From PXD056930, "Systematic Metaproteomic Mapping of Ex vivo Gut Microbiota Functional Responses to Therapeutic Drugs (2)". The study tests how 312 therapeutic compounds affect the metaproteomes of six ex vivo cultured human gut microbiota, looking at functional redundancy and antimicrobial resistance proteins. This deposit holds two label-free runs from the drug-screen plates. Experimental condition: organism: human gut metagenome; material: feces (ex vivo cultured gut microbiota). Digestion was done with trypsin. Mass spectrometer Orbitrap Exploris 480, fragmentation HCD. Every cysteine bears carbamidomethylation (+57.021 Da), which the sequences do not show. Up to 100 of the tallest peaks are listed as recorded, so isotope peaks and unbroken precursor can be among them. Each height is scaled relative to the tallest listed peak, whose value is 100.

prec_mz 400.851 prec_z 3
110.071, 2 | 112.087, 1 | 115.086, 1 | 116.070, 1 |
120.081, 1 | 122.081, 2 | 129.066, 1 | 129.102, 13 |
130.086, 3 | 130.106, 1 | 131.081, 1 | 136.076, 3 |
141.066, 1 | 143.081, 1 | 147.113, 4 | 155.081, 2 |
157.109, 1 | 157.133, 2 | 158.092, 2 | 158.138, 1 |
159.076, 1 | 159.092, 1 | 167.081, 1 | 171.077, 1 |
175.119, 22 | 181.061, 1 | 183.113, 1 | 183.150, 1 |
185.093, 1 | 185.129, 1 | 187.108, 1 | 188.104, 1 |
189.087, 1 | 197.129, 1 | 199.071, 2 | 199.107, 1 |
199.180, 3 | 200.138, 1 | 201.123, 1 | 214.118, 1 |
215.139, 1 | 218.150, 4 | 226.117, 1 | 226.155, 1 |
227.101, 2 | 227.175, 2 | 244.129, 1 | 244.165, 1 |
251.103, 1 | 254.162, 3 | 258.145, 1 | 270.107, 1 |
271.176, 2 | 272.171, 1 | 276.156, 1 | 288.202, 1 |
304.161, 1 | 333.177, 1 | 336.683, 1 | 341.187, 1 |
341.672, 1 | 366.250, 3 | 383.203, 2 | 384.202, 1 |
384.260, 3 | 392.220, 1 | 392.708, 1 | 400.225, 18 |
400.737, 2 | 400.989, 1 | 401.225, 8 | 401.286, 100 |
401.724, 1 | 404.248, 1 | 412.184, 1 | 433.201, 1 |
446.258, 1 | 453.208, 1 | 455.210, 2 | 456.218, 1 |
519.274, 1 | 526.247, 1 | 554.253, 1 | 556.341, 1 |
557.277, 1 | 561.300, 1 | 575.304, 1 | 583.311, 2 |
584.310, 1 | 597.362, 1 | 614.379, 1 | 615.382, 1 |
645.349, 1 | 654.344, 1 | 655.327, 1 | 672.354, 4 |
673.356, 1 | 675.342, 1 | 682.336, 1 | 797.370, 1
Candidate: NTTSDYDKEK
Estimated probability: 0.90
Theoretical neutral mass: 1199.5306 Da
Intensity explained: 11%
Bonds covered: 6 of 9
Observed mass: 1199.531 Da
Assigned peaks:
147.113	y1 +K
276.156	y2 +E
404.248	y3 +K
519.274	y4 +D
682.336	y5 +Y
341.672	y5^2
797.370	y6 +D
129.102	y1-18
130.086	y1-17
258.145	y2-18
199.071	b2-17
188.104	a2
136.076	Y immonium
130.106	y1-18 isotope
Apparently also in the isolation window: KPELDAK (2+, m/z 400.73): y2 218.150, b2 226.155, y3 333.177, y4 446.258, y5 575.304, b5 583.311, b6 654.344, y6 672.354